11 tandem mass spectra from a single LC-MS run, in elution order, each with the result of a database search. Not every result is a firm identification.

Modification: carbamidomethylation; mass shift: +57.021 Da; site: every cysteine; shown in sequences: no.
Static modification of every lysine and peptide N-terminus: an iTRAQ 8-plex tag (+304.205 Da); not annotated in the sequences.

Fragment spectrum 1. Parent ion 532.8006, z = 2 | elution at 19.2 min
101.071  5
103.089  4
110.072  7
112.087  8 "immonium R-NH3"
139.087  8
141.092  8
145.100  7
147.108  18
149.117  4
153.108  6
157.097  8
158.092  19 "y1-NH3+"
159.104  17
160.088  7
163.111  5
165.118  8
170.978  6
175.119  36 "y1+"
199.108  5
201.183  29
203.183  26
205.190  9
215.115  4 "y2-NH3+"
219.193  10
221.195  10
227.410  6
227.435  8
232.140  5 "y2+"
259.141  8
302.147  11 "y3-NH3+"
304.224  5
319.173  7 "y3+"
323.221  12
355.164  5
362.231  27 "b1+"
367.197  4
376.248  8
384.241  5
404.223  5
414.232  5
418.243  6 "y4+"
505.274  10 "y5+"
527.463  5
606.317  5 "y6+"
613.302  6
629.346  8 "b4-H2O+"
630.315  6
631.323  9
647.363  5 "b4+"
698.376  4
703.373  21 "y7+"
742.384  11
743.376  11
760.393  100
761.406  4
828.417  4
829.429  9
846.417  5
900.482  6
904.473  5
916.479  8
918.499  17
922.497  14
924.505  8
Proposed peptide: GPTSVSGR (98%)

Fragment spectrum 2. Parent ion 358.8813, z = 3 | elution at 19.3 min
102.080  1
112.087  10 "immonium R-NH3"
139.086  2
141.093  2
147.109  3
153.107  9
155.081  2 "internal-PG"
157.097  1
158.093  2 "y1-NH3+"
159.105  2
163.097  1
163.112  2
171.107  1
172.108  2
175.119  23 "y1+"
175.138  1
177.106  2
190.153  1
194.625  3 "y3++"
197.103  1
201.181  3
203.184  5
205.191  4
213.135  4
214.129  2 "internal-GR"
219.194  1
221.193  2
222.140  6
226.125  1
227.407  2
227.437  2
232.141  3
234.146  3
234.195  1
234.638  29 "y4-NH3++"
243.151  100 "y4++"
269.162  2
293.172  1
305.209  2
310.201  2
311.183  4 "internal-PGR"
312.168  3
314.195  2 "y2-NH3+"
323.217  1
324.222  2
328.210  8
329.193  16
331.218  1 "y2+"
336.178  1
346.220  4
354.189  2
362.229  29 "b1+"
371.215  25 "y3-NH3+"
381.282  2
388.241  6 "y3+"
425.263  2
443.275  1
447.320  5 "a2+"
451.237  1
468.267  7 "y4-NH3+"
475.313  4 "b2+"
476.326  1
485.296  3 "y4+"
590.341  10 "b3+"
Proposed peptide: GIDPGRR (80%)

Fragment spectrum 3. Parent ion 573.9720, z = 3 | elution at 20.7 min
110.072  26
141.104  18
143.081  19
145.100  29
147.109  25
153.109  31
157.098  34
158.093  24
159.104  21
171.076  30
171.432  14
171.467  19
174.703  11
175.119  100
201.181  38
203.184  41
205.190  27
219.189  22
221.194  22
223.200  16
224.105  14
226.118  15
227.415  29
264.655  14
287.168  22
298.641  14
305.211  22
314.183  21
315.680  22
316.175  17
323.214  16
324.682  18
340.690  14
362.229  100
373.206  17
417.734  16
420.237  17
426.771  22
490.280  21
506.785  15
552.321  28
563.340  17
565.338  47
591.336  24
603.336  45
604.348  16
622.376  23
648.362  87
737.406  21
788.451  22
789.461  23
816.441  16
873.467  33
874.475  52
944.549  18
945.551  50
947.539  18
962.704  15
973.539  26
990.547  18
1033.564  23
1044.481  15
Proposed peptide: none found

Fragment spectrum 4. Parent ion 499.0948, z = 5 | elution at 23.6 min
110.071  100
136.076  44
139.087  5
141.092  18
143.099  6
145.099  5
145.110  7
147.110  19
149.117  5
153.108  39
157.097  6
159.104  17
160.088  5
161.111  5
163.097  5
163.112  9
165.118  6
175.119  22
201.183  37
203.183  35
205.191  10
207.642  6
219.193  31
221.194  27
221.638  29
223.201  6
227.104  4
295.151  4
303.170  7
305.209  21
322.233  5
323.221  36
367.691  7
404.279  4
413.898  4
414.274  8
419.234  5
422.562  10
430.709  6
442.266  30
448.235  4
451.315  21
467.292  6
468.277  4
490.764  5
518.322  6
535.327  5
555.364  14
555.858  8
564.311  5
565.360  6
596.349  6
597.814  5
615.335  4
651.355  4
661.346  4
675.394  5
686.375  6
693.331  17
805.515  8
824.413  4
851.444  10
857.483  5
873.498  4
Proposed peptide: not identified

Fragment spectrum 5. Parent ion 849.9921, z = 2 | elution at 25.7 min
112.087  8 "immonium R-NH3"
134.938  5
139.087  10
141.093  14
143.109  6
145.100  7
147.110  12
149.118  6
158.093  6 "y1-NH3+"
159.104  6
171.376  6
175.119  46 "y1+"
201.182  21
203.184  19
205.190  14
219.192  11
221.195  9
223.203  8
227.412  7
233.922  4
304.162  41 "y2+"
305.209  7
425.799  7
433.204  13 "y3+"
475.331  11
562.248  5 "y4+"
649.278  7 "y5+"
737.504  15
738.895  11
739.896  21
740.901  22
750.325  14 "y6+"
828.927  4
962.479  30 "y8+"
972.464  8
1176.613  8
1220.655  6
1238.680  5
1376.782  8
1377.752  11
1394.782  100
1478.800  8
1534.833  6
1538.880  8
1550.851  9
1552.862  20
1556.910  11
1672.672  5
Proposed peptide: KLVTSEEER (99%)

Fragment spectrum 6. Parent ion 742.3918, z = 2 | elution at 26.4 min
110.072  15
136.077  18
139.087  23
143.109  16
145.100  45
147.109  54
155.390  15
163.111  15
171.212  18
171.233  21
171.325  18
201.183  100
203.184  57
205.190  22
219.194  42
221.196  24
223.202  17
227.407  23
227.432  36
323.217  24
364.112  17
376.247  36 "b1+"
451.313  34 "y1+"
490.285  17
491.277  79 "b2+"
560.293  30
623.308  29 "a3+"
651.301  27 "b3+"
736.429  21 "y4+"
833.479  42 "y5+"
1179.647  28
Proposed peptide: ADCPPGMK (85%)

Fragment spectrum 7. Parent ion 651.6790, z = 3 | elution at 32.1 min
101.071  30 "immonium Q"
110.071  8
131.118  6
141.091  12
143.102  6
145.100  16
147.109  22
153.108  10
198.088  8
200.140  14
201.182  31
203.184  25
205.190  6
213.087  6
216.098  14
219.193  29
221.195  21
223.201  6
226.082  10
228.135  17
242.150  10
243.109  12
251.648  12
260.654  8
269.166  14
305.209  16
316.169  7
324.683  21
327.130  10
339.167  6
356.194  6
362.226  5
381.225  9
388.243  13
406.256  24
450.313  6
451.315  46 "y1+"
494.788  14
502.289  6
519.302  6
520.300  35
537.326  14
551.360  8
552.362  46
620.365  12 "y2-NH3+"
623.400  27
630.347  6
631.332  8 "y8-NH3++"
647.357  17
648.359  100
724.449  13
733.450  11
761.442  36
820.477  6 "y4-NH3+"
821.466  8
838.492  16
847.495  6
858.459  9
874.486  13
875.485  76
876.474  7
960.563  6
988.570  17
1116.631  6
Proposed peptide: NQQDNPDVTWK (30%); TNQWSPVVAM(ox)TSRR (10%)
The fragments do not clearly separate these candidates.

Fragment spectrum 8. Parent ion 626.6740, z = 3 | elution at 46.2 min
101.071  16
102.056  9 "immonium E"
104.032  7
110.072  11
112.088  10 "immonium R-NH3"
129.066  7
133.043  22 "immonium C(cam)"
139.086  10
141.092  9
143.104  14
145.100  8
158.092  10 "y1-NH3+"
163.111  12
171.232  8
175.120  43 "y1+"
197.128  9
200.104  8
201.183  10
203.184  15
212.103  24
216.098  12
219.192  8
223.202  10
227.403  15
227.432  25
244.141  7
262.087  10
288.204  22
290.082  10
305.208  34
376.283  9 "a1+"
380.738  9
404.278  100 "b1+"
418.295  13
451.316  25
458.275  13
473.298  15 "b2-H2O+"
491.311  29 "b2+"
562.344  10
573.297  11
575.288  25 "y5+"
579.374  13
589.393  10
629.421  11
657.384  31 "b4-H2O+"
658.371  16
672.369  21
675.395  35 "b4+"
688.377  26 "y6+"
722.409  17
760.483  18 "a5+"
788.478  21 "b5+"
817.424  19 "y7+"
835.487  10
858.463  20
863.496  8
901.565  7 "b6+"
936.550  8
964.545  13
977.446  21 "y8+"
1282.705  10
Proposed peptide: VSPSLLCEINTNAR (98%)

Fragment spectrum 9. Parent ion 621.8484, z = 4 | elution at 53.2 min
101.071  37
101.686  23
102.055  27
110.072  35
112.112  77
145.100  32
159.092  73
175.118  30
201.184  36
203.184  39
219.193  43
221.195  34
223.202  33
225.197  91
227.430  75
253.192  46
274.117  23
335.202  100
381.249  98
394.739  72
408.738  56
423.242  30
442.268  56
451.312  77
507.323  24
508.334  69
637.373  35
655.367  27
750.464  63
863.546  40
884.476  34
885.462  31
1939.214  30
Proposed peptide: unidentified

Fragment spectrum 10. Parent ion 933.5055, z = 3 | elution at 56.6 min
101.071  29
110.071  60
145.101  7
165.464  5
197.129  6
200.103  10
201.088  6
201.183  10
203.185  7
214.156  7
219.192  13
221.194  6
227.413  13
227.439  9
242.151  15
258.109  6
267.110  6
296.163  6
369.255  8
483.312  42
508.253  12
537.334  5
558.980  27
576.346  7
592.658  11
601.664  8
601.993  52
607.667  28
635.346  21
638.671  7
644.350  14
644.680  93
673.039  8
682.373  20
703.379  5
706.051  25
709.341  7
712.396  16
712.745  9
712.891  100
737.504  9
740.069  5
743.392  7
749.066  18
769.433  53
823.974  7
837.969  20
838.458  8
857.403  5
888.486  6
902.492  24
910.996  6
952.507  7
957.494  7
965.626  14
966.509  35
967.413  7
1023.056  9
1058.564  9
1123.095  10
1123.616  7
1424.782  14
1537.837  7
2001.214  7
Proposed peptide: not identified

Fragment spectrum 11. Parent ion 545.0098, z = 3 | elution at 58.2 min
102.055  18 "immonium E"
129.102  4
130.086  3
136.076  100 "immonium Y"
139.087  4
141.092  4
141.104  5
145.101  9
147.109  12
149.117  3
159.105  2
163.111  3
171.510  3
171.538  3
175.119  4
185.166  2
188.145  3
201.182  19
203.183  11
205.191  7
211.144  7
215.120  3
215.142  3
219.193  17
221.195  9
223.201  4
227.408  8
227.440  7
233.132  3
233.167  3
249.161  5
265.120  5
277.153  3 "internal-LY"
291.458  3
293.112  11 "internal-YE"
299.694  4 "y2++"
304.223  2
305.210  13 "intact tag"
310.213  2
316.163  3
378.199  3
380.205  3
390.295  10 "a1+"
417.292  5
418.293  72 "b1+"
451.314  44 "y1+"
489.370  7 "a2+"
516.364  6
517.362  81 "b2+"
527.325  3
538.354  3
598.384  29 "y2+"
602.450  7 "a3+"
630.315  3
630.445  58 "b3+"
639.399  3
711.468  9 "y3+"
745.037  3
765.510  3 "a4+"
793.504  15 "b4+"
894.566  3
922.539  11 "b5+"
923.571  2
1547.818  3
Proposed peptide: LVLYELFK (95%)

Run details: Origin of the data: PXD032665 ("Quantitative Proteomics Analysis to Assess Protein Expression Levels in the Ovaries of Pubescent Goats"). Material from Capra hircus was analysed. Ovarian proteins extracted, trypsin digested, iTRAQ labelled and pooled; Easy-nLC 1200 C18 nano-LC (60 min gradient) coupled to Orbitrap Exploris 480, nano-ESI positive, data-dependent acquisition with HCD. Conditions of this sample: strain: Anhui white goat; material: ovary; itraq mix: prepubertal and pubertal ovaries. For digestion, trypsin was used.